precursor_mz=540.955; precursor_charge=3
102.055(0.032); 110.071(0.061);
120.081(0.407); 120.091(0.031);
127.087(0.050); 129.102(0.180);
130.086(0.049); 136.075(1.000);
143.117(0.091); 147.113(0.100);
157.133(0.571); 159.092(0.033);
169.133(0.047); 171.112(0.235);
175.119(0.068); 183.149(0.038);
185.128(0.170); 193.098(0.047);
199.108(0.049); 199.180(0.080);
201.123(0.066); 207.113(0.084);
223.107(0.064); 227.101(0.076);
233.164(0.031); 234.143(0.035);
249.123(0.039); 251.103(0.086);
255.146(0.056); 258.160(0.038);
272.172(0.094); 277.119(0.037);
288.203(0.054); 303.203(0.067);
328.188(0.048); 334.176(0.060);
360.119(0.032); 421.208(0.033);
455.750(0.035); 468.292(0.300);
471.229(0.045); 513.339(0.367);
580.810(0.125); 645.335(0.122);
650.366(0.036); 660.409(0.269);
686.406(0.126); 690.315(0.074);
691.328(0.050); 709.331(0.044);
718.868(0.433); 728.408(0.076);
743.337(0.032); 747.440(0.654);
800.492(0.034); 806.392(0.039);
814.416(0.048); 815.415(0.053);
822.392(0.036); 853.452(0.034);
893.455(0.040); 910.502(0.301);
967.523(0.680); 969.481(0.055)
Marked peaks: 175.119 y1 +R | 272.172 y2 +P | 468.292 y4 +PV | 728.408 y6 +PY | 580.810 y9^2 +FRE | 645.335 y10^2 +E | 718.868 y11^2 +F | 185.128 b2 +AL | 893.455 b7 | 255.146 y2-NH3 | 157.133 a2 | 199.108 int. EP-CO | 227.101 int. EP | 249.123 int. FE-CO | 277.119 int. FE | 102.055 E immonium | 120.081 F immonium | 136.075 Y immonium
Suggested sequence: ALFEFREPYPVPR
Confidence in the match: near certain, 99%
Modified residues: none; Elemental formula: C78H113N19O19; Share of listed intensity explained: 44%; Observed mass: 1619.843 Da
Probably mixed in: LGYSFPLGVK, charge 2, m/z 540.81; its peaks: 147.113 y1 | 171.112 b2 | 303.203 y3 | 334.176 b3 | 421.208 b4 | 513.339 y5 | 660.409 y6 | 747.440 y7 | 910.502 y8 | 967.523 y9

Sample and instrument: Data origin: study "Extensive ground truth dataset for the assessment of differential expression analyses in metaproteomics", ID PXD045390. Peptides were generated by digestion with trypsin. Mass spectrometer Orbitrap Exploris 480, fragmentation HCD.